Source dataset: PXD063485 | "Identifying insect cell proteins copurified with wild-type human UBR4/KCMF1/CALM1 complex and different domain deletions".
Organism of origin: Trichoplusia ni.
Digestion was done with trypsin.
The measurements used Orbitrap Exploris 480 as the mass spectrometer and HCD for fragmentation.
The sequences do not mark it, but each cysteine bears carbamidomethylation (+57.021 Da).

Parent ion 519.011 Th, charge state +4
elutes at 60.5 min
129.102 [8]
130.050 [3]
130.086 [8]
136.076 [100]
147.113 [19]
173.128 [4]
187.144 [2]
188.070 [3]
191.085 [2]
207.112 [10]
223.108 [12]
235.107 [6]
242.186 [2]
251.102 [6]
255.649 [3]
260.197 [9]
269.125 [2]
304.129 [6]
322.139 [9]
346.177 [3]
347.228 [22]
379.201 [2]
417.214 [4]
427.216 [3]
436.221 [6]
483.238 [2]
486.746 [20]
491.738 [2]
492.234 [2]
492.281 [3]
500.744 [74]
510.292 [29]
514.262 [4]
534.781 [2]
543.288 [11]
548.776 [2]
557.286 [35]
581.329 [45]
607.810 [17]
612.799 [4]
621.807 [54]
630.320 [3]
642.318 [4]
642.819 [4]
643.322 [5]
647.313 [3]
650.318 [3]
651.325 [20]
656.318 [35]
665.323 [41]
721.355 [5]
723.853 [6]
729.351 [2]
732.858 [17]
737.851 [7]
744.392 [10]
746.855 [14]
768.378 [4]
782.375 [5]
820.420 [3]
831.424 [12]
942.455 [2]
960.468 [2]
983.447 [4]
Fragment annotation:
y1	147.11
y2	260.20
y3	347.23
y4	510.29
y4++	255.65
y5	581.33
y6	744.39
y7	831.42
y8	960.47
b4	514.26
b6++	379.20
b7++	436.22
b8++	500.74
b9++	557.29
b10++	621.81
b11++	665.32
b12++	746.86
b13++	782.38
y1-H2O	129.10
y1-NH3	130.09
y2-H2O	242.19
y4-H2O	492.28
y8-H2O	942.46
b2-NH3	269.13
b7-H2O++	427.22
b8-NH3	983.45
b8-H2O++	491.74
b8-NH3++	492.23
b9-NH3++	548.78
b10-H2O++	612.80
b11-H2O++	656.32
b12-H2O++	737.85
int. YA-CO	207.11
int. SY-CO	223.11
int. YA	235.11
int. SY	251.10
int. SYA-H2O	304.13
int. SYA	322.14
imm Y	136.08
Rank 1: ERVESRNELESYAYSIK
Confidence: 99%
Modified residues: none; Calculated monoisotopic mass: 2072.0174 Da; Explained intensity: 80%; Backbone bonds with an ion: 12 of 16; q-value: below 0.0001; Residues the ladder does not order: E1-E4, S5-R6